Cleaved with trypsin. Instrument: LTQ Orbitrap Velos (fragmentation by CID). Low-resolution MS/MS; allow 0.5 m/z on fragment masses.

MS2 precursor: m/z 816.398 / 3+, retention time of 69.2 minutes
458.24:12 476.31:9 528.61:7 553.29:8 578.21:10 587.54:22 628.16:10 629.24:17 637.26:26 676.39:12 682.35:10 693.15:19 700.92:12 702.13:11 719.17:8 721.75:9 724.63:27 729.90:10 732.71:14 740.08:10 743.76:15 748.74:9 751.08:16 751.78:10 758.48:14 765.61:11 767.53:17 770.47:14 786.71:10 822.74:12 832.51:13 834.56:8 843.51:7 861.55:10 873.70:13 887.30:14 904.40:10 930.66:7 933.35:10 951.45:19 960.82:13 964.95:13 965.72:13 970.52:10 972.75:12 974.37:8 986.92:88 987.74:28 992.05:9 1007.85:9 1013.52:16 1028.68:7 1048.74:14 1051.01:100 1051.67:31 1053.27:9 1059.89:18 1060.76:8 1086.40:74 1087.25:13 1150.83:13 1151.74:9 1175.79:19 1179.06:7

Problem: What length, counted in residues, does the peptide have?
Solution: It has 23 residues.

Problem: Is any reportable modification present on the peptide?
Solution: None to report.

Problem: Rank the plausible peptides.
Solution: STGRTEGTIGVNVEEIKEAQAEE
Probability: 98%

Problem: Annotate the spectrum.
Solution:
476.31  y4+
676.39  y6+
1175.79  y10+
960.82  b10+
1059.89  b11+
587.54  b12++
637.26  b13++
822.74  b16++
951.45  b18++
986.92  b19++
1051.01  b20++
1086.40  b21++
1150.83  b22++
1028.68  y9-H2O+
1060.76  b11+ iso1

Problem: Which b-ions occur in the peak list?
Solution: b10, b11, b12, b13, b16, b18, b19, b20, b21 and b22.

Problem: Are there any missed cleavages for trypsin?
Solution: Total missed: 2 (after R4 and K17).

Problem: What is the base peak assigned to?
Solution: The m/z 1051.01 peak is b20++, meaning the first 20 residues (STGRTEGTIGVNVEEIKEAQ), charge 2+.